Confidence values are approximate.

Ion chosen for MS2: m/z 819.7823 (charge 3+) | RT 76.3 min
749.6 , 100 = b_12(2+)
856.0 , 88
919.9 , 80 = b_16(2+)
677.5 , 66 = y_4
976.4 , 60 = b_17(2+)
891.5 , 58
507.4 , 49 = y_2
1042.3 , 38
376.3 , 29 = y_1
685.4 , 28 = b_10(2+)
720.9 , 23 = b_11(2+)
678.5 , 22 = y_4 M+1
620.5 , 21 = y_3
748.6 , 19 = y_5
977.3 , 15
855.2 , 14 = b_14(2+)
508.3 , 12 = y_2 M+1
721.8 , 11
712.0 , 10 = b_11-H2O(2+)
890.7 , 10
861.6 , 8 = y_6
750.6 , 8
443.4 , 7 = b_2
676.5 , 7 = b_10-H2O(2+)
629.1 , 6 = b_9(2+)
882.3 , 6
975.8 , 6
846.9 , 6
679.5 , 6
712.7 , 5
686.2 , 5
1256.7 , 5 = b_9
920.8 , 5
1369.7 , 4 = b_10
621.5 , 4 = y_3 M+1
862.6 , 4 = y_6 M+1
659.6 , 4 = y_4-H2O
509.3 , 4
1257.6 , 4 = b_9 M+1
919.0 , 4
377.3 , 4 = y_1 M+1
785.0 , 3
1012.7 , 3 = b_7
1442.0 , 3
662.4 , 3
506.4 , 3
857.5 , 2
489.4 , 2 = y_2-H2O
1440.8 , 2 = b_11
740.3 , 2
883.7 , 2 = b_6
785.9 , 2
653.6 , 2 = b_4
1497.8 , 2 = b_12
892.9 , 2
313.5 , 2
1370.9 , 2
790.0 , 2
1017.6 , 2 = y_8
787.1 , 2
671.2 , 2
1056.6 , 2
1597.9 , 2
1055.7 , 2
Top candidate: [TMT6plex]-NVPIDDEDEIAGVIAGLMK[TMT6plex]
Confidence: 0.99
PTMs: a TMT 6/10/11-plex tag on the N-terminus and a TMT 6/10/11-plex tag on K19
Calculated mass: 2456.3238 Da
Mass error: +0.5 ppm
Backbone bonds with an ion: 14 of 18
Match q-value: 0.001
Protein's organism: Pelagomonas calceolata
Measured neutral mass: 2456.325 Da

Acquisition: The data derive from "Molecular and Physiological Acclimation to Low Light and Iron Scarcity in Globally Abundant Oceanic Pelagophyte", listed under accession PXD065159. Sample origin: Pelagomonas calceolata. The sample: strain: CCMP1756; material: cells; medium: Aquil synthetic seawater; mixed conditions: iron replete, deplete and resupply at high and low light, day and night, plus pooled reference; fraction: 10. Proteins were digested with trypsin. Acquisition: CID on LTQ Orbitrap Velos. Fragment m/z values are accurate only to about 0.5.